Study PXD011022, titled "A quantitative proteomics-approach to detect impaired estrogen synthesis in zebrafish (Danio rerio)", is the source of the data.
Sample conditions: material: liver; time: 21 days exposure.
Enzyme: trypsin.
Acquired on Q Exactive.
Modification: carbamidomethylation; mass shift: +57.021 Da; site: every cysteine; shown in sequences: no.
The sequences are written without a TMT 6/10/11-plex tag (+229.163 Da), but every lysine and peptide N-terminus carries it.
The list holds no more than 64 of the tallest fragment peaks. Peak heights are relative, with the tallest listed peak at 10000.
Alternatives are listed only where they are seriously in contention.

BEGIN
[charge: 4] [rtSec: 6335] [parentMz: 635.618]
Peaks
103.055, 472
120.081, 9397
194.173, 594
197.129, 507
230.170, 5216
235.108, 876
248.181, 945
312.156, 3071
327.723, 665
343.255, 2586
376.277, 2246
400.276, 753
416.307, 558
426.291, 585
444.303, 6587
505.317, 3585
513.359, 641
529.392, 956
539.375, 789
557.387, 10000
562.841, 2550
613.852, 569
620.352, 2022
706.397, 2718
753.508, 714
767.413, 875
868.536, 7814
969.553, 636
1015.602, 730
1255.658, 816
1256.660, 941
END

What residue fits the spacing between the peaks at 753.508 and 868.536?
The spacing comes out at 115.028. That corresponds to aspartate (D), residue mass 115.027.

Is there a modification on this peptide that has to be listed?
No, there is none to report.

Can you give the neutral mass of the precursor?
M = (m/z − 1.00728) × 4 = 2538.443 Da.

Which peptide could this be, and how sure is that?
ITLPVDFITADKFDEK [99%]

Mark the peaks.
120.081 -> immonium F; 197.129 -> PV internal; 230.170 -> intact tag; 312.156 -> PVD internal; 343.255 -> b1; 376.277 -> y1; 416.307 -> a2; 426.291 -> b2-H2O; 444.303 -> b2; 505.317 -> y2; 529.392 -> a3; 539.375 -> b3-H2O; 557.387 -> b3; 562.841 -> y5 2+; 620.352 -> y3; 706.397 -> y8 2+; 753.508 -> b5; 767.413 -> y4; 868.536 -> b6; 1015.602 -> b7